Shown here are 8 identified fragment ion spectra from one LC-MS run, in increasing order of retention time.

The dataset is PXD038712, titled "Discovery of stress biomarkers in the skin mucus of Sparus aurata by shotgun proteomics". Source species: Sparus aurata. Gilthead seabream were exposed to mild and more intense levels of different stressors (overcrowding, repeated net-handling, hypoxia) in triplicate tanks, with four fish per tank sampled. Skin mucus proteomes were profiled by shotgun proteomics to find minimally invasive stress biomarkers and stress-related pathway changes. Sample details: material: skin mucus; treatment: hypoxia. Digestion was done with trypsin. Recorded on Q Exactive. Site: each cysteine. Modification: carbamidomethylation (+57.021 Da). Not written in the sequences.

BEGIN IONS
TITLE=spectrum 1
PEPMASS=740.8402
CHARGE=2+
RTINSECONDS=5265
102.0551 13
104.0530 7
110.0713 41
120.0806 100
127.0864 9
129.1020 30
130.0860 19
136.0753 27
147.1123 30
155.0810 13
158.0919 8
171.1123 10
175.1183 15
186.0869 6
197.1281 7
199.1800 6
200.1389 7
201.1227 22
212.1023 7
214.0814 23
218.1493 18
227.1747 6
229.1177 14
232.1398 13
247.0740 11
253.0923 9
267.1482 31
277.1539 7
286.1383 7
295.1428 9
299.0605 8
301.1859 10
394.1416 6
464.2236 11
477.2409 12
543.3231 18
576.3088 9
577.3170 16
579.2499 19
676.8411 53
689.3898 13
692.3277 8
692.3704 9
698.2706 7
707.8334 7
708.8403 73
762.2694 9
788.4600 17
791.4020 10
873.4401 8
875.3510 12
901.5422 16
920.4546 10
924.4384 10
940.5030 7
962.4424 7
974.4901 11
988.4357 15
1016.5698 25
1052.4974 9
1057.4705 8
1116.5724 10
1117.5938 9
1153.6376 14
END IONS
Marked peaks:
147.1123,y1 +K
218.1493,y2 +A
762.2694,b6
875.3510,b7 +L
988.4357,b8 +I
129.1020,y1-H2O
130.0860,y1-NH3
200.1389,y2-H2O
201.1227,y2-NH3
301.1859,y3-CH4SO
873.4401,y8-H2O
698.2706,b6-CH4SO
924.4384,b8-CH4SO
1052.4974,b9-CH4SO
708.8403,parent-CH4SO²⁺
102.0551,imm(E)
104.0530,imm(M)
What it could be:
#1 (ac)-M(ox)EDRGDLIQM(ox)AK (90%)
Error: -2.6 ppm | Cleavages seen: 5 of 11 | Protein match: 14-3-3 domain-containing protein (ywhaq, A0A671YPV9) | Taxon: Sparus aurata

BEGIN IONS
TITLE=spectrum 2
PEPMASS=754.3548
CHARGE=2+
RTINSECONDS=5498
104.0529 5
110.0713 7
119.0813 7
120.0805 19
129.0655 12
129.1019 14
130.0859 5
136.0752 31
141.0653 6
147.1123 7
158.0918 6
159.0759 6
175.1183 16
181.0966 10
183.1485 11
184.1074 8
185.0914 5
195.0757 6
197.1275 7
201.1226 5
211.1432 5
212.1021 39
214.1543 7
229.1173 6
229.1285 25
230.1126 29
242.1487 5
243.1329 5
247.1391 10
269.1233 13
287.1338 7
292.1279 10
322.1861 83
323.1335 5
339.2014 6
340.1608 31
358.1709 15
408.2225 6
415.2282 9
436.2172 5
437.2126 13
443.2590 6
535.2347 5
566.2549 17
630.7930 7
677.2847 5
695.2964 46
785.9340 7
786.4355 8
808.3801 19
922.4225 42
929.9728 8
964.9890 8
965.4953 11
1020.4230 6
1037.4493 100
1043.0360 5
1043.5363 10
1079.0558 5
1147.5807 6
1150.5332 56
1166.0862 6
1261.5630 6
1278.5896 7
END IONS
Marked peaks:
175.1183,y1 +R
322.1861,y2 +F
437.2126,y3 +D
566.2549,y4 +E
695.2964,y5 +E
808.3801,y6 +I
922.4225,y7 +N
1037.4493,y8 +D
1150.5332,y9 +I
1278.5896,y10 +Q
129.0655,b2 +AG
230.1126,b3 +T
358.1709,b4 +Q
158.0918,y1-NH3
677.2847,y5-H2O
1020.4230,y8-NH3
1261.5630,y10-NH3
630.7930,y10-H2O²⁺
212.1021,b3-H2O
340.1608,b4-H2O
141.0653,internal-GT-H2O
159.0759,internal-GT
201.1226,internal-ID-CO
214.1543,internal-QI-CO
229.1173,internal-ID
242.1487,internal-QI
243.1329,internal-IE
269.1233,internal-GTQ-H2O
287.1338,internal-GTQ
120.0805,imm(F)
What it could be:
#1 AGTQIDNIEEDFR (99%)
Error: -0.0 ppm | Cleavages seen: 11 of 12 | Protein match: Actinin alpha 4 (ACTN4, A0A671WDH0) | Taxon: Sparus aurata

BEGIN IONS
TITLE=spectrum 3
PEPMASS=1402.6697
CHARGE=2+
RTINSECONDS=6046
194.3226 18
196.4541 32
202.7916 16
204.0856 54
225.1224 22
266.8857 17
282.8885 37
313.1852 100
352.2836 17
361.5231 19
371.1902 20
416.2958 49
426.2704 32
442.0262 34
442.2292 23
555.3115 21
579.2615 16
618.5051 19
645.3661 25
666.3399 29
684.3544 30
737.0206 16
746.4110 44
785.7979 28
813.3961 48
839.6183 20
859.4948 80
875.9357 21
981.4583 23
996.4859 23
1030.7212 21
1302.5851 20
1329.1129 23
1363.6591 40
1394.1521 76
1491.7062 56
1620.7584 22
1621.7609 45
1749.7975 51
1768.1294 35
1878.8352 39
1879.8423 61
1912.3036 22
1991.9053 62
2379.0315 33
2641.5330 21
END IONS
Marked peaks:
416.2958,y3 +RLK
645.3661,y5 +ND
746.4110,y6 +T
859.4948,y7 +L
1363.6591,y11
1491.7062,y12 +Q
1620.7584,y13 +E
1749.7975,y14 +E
1878.8352,y15 +E
1991.9053,y16 +L
2379.0315,y19 +EEE
313.1852,b3 +IAQ
426.2704,b4 +L
555.3115,b5 +E
684.3544,b6 +E
813.3961,b7 +E
666.3399,b6-H2O
1394.1521,parent-NH3²⁺
371.1902,internal-QLE
442.2292,internal-AQLE
1879.8423,y15+i
What it could be:
#1 IAQLEEELEEEQCNTELTNDRLK (99%)
Error: +2.4 ppm | Cleavages seen: 14 of 22 | Protein match: Myosin-9 (MYH9, A0A671YF00) | Taxon: Sparus aurata

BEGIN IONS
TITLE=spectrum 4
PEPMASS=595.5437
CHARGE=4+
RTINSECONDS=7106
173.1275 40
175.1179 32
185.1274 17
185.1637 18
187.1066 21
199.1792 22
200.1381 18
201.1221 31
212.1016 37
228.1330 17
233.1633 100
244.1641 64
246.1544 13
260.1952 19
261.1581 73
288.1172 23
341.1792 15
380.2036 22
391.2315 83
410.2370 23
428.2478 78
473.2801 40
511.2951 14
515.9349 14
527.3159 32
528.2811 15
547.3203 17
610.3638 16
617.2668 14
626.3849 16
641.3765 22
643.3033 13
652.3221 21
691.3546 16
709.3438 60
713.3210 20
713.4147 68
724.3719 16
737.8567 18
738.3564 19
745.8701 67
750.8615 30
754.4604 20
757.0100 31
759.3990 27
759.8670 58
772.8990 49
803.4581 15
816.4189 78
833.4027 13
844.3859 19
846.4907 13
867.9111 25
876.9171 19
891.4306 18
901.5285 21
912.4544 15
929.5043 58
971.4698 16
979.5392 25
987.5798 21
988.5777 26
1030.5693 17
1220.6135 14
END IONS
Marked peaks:
260.1952,y2 +LK
511.2951,y4 +NH
610.3638,y5 +V
846.4907,y7 +HV
1220.6135,y10 +DQM
724.3719,y12²⁺ +NI
772.8990,y13²⁺ +P
617.2668,b7
What it could be:
#1 GGASVNMFAPNIDQMHVVNHLK (90%)
Error: -7.0 ppm | Cleavages seen: 8 of 21 | Protein match: Zgc:162944 (zgc:162944, A0A671UWL9) | Taxon: Sparus aurata

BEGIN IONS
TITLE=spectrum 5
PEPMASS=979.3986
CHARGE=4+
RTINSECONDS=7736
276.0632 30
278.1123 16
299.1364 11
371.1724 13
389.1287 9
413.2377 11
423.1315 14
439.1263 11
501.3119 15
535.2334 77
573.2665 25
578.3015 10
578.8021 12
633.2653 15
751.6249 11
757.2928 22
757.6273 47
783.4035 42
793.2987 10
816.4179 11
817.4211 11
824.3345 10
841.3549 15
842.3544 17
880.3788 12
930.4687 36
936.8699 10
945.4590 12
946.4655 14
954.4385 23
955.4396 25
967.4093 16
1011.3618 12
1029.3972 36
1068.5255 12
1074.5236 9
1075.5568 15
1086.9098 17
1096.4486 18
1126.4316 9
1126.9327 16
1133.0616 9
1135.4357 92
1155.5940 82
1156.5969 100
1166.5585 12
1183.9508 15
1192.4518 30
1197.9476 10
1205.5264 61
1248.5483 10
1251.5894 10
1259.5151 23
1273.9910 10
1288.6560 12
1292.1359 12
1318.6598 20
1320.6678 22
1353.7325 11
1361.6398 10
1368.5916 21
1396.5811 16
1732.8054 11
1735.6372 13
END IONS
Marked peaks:
535.2334,y4
880.3788,y7 +CGK
967.4093,y8 +S
1096.4486,y9 +E
1259.5151,y10 +Y
1396.5811,y11 +H
1029.3972,y16²⁺
1086.9098,y17²⁺ +D
1135.4357,y18²⁺ +P
757.2928,y18³⁺
1192.4518,y19²⁺ +N
1273.9910,y20²⁺ +Y
413.2377,b4
573.2665,b5 +C
783.4035,b7 +PL
930.4687,b8 +F
1205.5264,b10 +CD
1368.5916,b11 +Y
1126.4316,y18-H2O²⁺
1126.9327,y18-NH3²⁺
1183.9508,y19-NH3²⁺
276.0632,internal-CD
278.1123,internal-YN
371.1724,internal-ICP
389.1287,internal-PCM
423.1315,internal-FCD
439.1263,internal-CDY
633.2653,internal-PLFCD
757.6273,y18³⁺+i
What it could be:
#1 TPTICPLFCDYYNPDGECEWHYESCGKPCMK (98%)
Error: +0.1 ppm | Cleavages seen: 16 of 30 | Protein match: VWFD domain-containing protein (A0A671WTC0) | Taxon: Sparus aurata

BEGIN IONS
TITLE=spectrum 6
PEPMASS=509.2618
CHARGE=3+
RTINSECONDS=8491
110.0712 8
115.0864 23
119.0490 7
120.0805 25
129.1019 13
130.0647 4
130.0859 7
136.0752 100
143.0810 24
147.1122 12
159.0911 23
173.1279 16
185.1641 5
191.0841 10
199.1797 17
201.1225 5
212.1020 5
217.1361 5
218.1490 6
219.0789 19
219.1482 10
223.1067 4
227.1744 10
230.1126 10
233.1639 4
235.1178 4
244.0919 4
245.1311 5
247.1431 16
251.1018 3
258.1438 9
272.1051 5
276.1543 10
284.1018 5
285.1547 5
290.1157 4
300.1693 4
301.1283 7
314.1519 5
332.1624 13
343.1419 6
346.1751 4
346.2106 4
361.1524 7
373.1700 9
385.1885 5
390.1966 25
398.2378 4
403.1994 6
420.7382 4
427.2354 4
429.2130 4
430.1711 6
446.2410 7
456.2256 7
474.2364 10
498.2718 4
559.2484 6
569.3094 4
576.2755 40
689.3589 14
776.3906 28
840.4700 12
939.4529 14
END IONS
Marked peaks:
147.1122,y1 +K
276.1543,y2 +E
390.1966,y3 +N
576.2755,y4 +W
689.3589,y5 +L
776.3906,y6 +S
939.4529,y7 +Y
143.0810,b2 +AA
230.1126,b3 +S
361.1524,b4 +M
474.2364,b5 +L
129.1019,y1-H2O
130.0859,y1-NH3
258.1438,y2-H2O
373.1700,y3-NH3
559.2484,y4-NH3
212.1020,b3-H2O
343.1419,b4-H2O
456.2256,b5-H2O
569.3094,b6-H2O
115.0864,a2
446.2410,a5
173.1279,internal-SL-CO
191.0841,internal-SM-CO
199.1797,internal-LL-CO
201.1225,internal-SL
217.1361,internal-ML-CO
219.0789,internal-SM
223.1067,internal-YS-CO
227.1744,internal-LL
244.0919,internal-NE
245.1311,internal-ML
251.1018,internal-YS
272.1051,internal-ASM-H2O
290.1157,internal-ASM
300.1693,internal-LW
301.1283,internal-WN
314.1519,internal-SML-H2O
332.1624,internal-SML
403.1994,internal-ASML
430.1711,internal-WNE
136.0752,imm(Y)
159.0911,imm(W)
What it could be:
#1 AASMLLYSLWNEK (99%)
Error: -0.7 ppm | Cleavages seen: 11 of 12 | Protein match: Plakophilin 1 (PKP1, A0A671YI06) | Taxon: Sparus aurata

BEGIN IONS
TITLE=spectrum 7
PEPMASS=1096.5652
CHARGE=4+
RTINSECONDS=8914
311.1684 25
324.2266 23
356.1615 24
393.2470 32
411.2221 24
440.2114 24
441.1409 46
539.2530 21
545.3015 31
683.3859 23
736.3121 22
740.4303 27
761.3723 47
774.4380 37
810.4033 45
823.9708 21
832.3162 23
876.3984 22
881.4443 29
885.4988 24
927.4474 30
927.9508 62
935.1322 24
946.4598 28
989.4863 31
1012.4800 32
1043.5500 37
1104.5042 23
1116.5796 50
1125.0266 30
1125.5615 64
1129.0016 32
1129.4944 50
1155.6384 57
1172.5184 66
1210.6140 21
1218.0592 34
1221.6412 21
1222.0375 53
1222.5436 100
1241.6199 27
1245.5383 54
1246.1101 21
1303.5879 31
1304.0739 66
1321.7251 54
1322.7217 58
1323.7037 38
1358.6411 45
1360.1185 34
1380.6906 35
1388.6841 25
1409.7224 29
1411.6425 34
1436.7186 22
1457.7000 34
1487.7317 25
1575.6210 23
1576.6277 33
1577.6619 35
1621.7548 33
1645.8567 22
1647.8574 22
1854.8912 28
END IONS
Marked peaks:
411.2221,y3 +TYK
946.4598,y7
1575.6210,y12
1129.0016,y19²⁺
1172.5184,y20²⁺ +S
1222.0375,y21²⁺ +V
1303.5879,y22²⁺ +Y
1360.1185,y23²⁺ +L
1155.6384,b10
683.3859,b12²⁺ +PL
440.2114,b4-H2O
774.4380,b14-H2O²⁺
823.9708,b15-H2O²⁺
324.2266,internal-LPL
1129.4944,y19²⁺+i
1222.5436,y21²⁺+i
1576.6277,y12+i
What it could be:
#1 EVTQLTVDRLPLLSVLYVSPTEIVAAGHDCCPYQFTYK (90%)
Error: +8.0 ppm | Cleavages seen: 10 of 37 | Protein match: Actin-related protein 2/3 complex subunit (zgc:86896, A0A671UDP1) | Taxon: Sparus aurata

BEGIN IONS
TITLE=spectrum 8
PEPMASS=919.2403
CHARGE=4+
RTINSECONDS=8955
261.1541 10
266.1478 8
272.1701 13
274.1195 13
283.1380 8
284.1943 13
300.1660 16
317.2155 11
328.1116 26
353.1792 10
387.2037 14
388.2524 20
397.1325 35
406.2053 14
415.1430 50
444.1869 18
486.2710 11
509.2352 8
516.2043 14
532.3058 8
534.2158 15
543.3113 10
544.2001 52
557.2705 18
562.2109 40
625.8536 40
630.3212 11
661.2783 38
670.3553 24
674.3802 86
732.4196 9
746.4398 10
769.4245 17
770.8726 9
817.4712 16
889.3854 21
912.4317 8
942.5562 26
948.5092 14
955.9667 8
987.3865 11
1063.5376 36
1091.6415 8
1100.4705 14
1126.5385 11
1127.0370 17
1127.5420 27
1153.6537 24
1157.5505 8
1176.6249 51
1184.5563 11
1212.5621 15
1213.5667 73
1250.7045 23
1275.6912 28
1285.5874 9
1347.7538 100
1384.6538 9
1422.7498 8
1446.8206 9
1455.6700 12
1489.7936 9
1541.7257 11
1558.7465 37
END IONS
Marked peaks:
261.1541,y2 +NK
532.3058,y5 +SLA
732.4196,y7 +SI
942.5562,y9 +PL
1153.6537,y11 +PN
1250.7045,y12 +P
625.8536,y12²⁺
1347.7538,y13 +P
674.3802,y13²⁺
1446.8206,y14 +V
630.3212,b5
1558.7465,b15
1541.7257,b15-NH3
770.8726,b15-H2O²⁺
387.2037,internal-CLI
406.2053,internal-PPPN
444.1869,internal-PSVC
486.2710,internal-VCLI
557.2705,internal-PSVCL
670.3553,internal-PSVCLI
What it could be:
#1 SKWDITGPGGLDMTVPSVCLIVPPPNPLSISLANK (90%)
Error: +1.7 ppm | Cleavages seen: 10 of 34 | Protein match: Desmoplakin b (LOC115591463, A0A671W225) | Taxon: Sparus aurata